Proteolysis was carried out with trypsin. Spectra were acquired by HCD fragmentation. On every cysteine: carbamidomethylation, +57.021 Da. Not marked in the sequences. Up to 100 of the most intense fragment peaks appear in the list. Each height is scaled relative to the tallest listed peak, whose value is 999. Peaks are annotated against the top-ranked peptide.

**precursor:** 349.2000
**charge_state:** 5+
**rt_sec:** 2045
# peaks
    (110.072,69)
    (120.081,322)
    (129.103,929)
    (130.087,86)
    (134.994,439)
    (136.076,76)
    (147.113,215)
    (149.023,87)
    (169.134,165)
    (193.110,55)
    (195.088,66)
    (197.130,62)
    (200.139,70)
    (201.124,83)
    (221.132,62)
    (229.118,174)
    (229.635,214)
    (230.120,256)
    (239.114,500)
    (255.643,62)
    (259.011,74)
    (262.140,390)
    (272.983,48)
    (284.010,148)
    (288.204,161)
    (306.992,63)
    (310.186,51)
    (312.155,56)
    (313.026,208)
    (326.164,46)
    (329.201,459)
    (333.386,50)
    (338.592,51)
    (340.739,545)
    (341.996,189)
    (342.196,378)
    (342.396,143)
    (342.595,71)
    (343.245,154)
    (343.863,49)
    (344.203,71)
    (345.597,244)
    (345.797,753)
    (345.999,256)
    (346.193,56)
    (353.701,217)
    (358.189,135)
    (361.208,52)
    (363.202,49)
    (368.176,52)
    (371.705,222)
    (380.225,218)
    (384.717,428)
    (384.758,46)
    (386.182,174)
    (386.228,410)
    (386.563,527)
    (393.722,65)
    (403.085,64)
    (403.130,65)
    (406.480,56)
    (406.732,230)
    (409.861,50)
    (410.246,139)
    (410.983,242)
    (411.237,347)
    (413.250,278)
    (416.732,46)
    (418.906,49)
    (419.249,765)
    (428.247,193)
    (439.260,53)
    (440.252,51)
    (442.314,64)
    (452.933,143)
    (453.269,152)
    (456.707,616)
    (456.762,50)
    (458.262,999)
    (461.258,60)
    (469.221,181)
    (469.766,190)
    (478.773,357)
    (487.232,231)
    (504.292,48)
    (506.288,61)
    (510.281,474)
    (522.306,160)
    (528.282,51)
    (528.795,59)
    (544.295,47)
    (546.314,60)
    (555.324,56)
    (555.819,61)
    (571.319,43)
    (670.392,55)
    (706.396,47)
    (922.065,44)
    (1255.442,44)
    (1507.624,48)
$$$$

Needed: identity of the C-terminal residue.
K = lysine.

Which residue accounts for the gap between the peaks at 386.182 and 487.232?
With a residue mass of 101.048, threonine (T) matches the gap of 101.050.

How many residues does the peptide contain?
15 residues long.

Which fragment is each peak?
147.113 → y1 +K
262.140 → y2 +D
361.208 → y3 +V
458.262 → y4 +P
229.635 → y4^2
329.201 → y6^2 +AK
393.722 → y7^2 +E
386.228 → y10^3 +RLT
419.249 → y11^3 +V
452.933 → y12^3 +T
239.114 → b2 +TH
386.182 → b3 +F
487.232 → b4 +T
371.705 → b6^2 +VR
428.247 → b7^2 +L
478.773 → b8^2 +T
461.258 → b12^3
129.103 → y1-18
130.087 → y1-17
440.252 → y4-18
384.717 → y7-18^2
368.176 → b3-18
469.221 → b4-18
469.766 → b8-18^2
358.189 → a3
345.597 → p-18^5
345.797 → p-17^5
169.134 → int. PV-28
197.130 → int. PV
200.139 → int. AK
201.124 → int. TV
312.155 → int. PVD
504.292 → int. FTVR
110.072 → H immonium
120.081 → F immonium
345.999 → p-17^5 13C
386.563 → y10^3 13C
453.269 → y12^3 13C

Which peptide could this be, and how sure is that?
THFTVRLTEAKPVDK - firm, 99%